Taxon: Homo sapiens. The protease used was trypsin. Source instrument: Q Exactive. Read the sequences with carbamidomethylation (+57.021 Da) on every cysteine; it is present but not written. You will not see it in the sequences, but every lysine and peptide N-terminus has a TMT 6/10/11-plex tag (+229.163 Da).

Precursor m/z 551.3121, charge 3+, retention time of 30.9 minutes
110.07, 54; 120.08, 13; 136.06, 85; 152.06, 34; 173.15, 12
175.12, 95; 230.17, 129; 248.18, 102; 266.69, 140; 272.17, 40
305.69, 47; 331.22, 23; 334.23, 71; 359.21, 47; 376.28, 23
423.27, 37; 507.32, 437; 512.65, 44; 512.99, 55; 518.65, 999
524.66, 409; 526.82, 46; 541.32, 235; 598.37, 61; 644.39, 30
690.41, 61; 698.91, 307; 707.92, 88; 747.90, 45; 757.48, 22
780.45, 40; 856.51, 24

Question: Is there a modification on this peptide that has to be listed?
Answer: Yes, it carries phosphorylation on S3.

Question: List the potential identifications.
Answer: ELS[Phospho]PAALEKR
Estimated confidence: 99%

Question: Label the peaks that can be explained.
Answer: 175.12 (y(1)), 266.69 (y(2)²⁺), 331.22 (y(3)²⁺), 423.27 (y(5)²⁺), 507.32 (y(7)²⁺), 359.21 (b(1)), 644.39 (y(3)-NH3), 757.48 (y(4)-NH3), 598.37 (y(9)-H3PO4²⁺), 541.32 (b(3)-H3PO4), 780.45 (b(6)-H3PO4), 518.65 (p-H3PO4³⁺), 230.17 (whole tag)

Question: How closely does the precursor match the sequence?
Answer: The m/z calculates to 551.3110, so the error is +2.0 ppm.

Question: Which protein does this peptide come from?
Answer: Surfeit locus protein 6 (SURF6, O75683), residues 136 to 145.